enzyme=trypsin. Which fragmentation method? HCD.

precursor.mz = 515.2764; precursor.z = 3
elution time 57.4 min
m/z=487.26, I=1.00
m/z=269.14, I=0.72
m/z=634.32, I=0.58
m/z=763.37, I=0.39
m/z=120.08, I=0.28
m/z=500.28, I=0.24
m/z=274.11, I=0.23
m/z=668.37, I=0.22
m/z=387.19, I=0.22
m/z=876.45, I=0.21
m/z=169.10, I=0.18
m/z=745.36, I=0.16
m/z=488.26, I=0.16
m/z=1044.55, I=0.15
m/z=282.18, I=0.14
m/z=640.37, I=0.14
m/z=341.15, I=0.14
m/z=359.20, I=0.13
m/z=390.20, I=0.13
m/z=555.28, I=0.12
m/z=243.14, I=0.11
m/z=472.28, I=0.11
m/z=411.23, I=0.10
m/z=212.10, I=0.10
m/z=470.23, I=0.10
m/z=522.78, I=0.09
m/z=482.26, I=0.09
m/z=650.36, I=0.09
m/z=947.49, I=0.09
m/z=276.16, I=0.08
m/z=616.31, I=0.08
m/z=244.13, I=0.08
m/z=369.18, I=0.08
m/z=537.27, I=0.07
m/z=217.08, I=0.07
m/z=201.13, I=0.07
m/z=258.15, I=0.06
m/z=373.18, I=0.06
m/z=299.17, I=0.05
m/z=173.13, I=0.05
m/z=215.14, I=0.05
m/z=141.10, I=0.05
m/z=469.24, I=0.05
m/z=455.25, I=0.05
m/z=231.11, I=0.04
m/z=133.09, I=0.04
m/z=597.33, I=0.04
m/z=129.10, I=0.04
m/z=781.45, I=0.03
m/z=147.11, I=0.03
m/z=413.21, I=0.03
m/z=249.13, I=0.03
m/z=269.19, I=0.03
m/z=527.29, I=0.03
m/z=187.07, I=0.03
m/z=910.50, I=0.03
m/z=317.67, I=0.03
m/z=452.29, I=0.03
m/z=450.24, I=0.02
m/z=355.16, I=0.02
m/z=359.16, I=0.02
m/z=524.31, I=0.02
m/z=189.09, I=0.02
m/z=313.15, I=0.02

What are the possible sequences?
ISEGLPALEFPNEK [0.99]

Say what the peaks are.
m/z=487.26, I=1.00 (y4)
m/z=269.14, I=0.72 (?)
m/z=634.32, I=0.58 (y5)
m/z=763.37, I=0.39 (y6)
m/z=120.08, I=0.28 (immonium F)
m/z=500.28, I=0.24 (b5)
m/z=274.11, I=0.23 (SEG internal)
m/z=668.37, I=0.22 (b7)
m/z=387.19, I=0.22 (b4)
m/z=876.45, I=0.21 (y7)
m/z=169.10, I=0.18 (PA internal)
m/z=745.36, I=0.16 (y6-H2O)
m/z=488.26, I=0.16 (?)
m/z=1044.55, I=0.15 (y9)
m/z=282.18, I=0.14 (LPA internal)
m/z=640.37, I=0.14 (a7)
m/z=341.15, I=0.14 (PNE internal)
m/z=359.20, I=0.13 (a4)
m/z=390.20, I=0.13 (y3)
m/z=555.28, I=0.12 (?)
m/z=243.14, I=0.11 (LE internal)
m/z=472.28, I=0.11 (a5)
m/z=411.23, I=0.10 (PALE internal)
m/z=212.10, I=0.10 (PN internal)
m/z=470.23, I=0.10 (y4-NH3)
m/z=522.78, I=0.09 (y9 2+)
m/z=482.26, I=0.09 (b5-H2O)
m/z=650.36, I=0.09 (b7-H2O)
m/z=947.49, I=0.09 (y8)
m/z=276.16, I=0.08 (y2)
m/z=616.31, I=0.08 (y5-H2O)
m/z=244.13, I=0.08 (y4 2+)
m/z=369.18, I=0.08 (b4-H2O)
m/z=537.27, I=0.07 (?)
m/z=217.08, I=0.07 (SE internal)
m/z=201.13, I=0.07 (b2)
m/z=258.15, I=0.06 (y2-H2O)
m/z=373.18, I=0.06 (y3-NH3)
m/z=299.17, I=0.05 (?)
m/z=173.13, I=0.05 (a2)
m/z=215.14, I=0.05 (LE-CO internal)
m/z=141.10, I=0.05 (PA-CO internal)
m/z=469.24, I=0.05 (y4-H2O)
m/z=455.25, I=0.05 (?)
m/z=231.11, I=0.04 (?)
m/z=133.09, I=0.04 (?)
m/z=597.33, I=0.04 (b6)
m/z=129.10, I=0.04 (y1-H2O)
m/z=781.45, I=0.03 (b8)
m/z=147.11, I=0.03 (y1)
m/z=413.21, I=0.03 (?)
m/z=249.13, I=0.03 (?)
m/z=269.19, I=0.03 (?)
m/z=527.29, I=0.03 (?)
m/z=187.07, I=0.03 (EG internal)
m/z=910.50, I=0.03 (b9)
m/z=317.67, I=0.03 (y5 2+)
m/z=452.29, I=0.03 (?)
m/z=450.24, I=0.02 (?)
m/z=355.16, I=0.02 (?)
m/z=359.16, I=0.02 (?)
m/z=524.31, I=0.02 (?)
m/z=189.09, I=0.02 (SE-CO internal)
m/z=313.15, I=0.02 (?)